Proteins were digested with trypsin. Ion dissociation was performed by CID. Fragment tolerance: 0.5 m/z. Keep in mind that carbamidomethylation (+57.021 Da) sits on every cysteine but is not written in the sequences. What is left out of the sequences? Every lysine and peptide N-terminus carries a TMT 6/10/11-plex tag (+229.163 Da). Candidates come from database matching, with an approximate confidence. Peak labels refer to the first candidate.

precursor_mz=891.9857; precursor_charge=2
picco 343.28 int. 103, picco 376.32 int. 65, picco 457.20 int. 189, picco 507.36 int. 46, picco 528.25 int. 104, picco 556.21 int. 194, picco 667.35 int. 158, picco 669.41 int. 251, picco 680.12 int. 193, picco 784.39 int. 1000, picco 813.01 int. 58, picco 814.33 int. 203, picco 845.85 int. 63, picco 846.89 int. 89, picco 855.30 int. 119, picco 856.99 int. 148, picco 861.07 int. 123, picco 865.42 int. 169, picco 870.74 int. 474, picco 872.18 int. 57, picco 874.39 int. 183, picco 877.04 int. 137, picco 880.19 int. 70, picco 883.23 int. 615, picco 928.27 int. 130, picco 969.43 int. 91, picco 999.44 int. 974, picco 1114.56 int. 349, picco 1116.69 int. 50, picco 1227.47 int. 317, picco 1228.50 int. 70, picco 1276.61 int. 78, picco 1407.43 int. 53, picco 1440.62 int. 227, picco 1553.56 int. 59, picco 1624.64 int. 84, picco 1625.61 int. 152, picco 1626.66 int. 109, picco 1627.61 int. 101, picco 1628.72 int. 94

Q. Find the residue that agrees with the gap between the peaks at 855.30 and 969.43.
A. Gap of 114.13 observed, consistent with residue mass 114.04 for asparagine (N).

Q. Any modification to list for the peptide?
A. No modifications to list.

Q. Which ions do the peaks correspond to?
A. 376.32 -> y1 | 507.36 -> y2 | 667.35 -> y3 | 814.33 -> y4 | 928.27 -> y5 | 999.44 -> y6 | 1114.56 -> y7 | 1227.47 -> y8 | 1440.62 -> y10 | 343.28 -> b1 | 457.20 -> b2 | 556.21 -> b3 | 669.41 -> b4 | 784.39 -> b5 | 855.30 -> b6 | 969.43 -> b7 | 1116.69 -> b8 | 1276.61 -> b9 | 1407.43 -> b10 | 528.25 -> a3 | 883.23 -> prec-H2O++ | 1228.50 -> y8 13C

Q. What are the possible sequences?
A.
* LNVIDANFCMK (secure)

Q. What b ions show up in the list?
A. b1, b2, b3, b4, b5, b6, b7, b8, b9 and b10.

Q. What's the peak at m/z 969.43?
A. The ion b7 gives the peak at m/z 969.43; it corresponds to the first 7 residues (LNVIDAN), charge 1+.

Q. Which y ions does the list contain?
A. y1, y2, y3, y4, y5, y6, y7, y8 and y10.